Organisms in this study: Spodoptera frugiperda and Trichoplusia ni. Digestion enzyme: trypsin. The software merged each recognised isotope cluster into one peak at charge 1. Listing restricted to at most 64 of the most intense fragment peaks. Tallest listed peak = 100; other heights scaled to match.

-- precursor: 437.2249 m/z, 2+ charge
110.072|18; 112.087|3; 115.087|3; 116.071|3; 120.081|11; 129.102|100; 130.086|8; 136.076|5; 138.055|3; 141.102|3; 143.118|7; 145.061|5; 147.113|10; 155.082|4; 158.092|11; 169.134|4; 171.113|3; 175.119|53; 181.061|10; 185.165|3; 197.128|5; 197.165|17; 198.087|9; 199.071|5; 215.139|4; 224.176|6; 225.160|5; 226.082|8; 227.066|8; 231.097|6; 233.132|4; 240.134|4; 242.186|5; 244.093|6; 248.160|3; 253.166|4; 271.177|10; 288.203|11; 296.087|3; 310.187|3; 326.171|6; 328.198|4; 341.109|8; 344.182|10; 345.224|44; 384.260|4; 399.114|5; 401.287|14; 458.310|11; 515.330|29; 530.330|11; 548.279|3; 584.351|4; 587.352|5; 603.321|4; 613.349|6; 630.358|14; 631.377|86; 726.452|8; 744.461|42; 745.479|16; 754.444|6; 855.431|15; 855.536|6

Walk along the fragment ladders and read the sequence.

The precursor is at m/z 437.2249, its charge is 2+, and its neutral mass is 872.435 Da.

y-ion series, C-terminus onward, starting at 19.018 (water plus a proton):
y1 175.119: +156.101 = R
y2 288.203: +113.084 = L/I
y3 345.224: +57.021 = G
y4 458.310: +113.086 = L/I
y5 515.330: +57.020 = G
y6 630.358: +115.028 = D
Subtract the last y ion from the whole peptide (MH+): 243.08 = a gap (could be D + Q, or E + N, or G + W, in either order)

From these steps alone: [243.08]DGLGLR. Mass does not tell L from I, so L stands for either.

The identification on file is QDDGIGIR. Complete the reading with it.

243.08: QD, 243.086 by calculation
The peptide's calculated mass is 872.435 Da.

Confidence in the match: firm
Peak labels: 175.119 [y1], 288.203 [y2], 345.224 [y3], 458.310 [y4], 515.330 [y5], 630.358 [y6], 244.093 [b2], 158.092 [y1-NH3], 271.177 [y2-NH3], 328.198 [y3-NH3], 226.082 [b2-H2O], 227.066 [b2-NH3], 341.109 [b3-H2O], 399.114 [b4-NH3], 112.087 [imm R-NH3]